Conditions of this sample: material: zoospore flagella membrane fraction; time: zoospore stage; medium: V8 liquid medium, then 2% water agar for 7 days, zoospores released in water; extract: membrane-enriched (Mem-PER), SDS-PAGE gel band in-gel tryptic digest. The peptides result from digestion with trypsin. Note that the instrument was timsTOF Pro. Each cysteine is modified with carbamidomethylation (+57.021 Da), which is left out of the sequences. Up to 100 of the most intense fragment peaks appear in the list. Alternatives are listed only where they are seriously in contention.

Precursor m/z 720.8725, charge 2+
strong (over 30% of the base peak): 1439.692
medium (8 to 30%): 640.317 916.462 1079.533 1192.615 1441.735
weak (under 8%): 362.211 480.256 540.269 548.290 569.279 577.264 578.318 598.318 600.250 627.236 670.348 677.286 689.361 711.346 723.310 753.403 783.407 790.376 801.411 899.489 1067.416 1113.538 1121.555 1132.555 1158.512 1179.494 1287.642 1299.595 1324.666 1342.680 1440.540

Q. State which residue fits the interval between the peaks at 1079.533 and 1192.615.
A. The observed gap, 113.082, agrees with the residue mass of leucine or isoleucine (L/I), 113.084.

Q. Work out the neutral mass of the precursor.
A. 1439.730 Da, where the mass equals 2 times (m/z − 1.00728).

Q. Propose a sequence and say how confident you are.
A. TFIYYLAEQHR
Posterior probability: 99%

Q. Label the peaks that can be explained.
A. b3 = 362.211, y8^2 = 540.269, y4 = 569.279, y5 = 640.317, y10^2 = 670.348, y6 = 753.403, b6-18 = 783.407, b6 = 801.411, y7 = 916.462, y8 = 1079.533, y9 = 1192.615

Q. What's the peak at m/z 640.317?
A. m/z 640.317 is due to y5, that is, the last 5 residues (AEQHR), charge 1+.

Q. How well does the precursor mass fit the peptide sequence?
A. The mass error is +7.4 ppm, as the calculated m/z is 720.8672.

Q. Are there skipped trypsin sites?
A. Missed cleavages: none.